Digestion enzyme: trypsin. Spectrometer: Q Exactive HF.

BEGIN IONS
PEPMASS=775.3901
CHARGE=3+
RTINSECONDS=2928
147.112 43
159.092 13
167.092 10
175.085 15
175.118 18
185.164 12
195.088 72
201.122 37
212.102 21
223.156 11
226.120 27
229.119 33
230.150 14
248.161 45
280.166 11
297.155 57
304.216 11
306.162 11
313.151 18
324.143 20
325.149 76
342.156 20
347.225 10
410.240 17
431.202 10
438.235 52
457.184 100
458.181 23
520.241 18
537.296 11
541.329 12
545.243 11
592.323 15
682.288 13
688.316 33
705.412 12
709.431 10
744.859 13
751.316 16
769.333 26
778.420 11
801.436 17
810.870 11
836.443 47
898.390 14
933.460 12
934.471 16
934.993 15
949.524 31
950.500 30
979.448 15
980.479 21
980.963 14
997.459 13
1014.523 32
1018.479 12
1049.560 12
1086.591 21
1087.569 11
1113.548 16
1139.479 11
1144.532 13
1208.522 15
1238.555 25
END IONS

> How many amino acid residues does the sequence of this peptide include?
A total of 21 residues.

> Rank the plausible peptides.
  HGFDPQSPLC[+57.0215]VHIMLSGTVTK [confident, 99%]

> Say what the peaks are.
* 457.184 = b4
* 195.088 = b2
* 836.443 = y8
* 248.161 = y2
* 147.112 = y1
* 201.122 = int LS
* 688.316 = b12^2
* 949.524 = y9
* 226.120 = int PQ
* 769.333 = b7
* 1238.555 = b11
* 1086.591 = y10
* 980.479 = b18-H2O^2
* 324.143 = b3-H2O
* 342.156 = b3
* 313.151 = int PQS
* 751.316 = b7-H2O
* 592.323 = y6
* 979.448 = b9
* 230.150 = y2-H2O
* 980.963 = b18-NH3^2
* 682.288 = b6
* 744.859 = b13^2
* 705.412 = y7
* 1139.479 = b10
* 778.420 = y14^2
* 347.225 = y3
* 167.092 = a2

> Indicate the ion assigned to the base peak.
m/z 457.184 is assigned as b4, that is, the first 4 residues (HGFD), charge 1+.

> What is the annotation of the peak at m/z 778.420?
m/z 778.420 = y14^2; the last 14 residues (PLCVHIMLSGTVTK), charge 2+.

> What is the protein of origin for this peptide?
Protein CREG1 (CREG1, O75629), residues 138 to 158.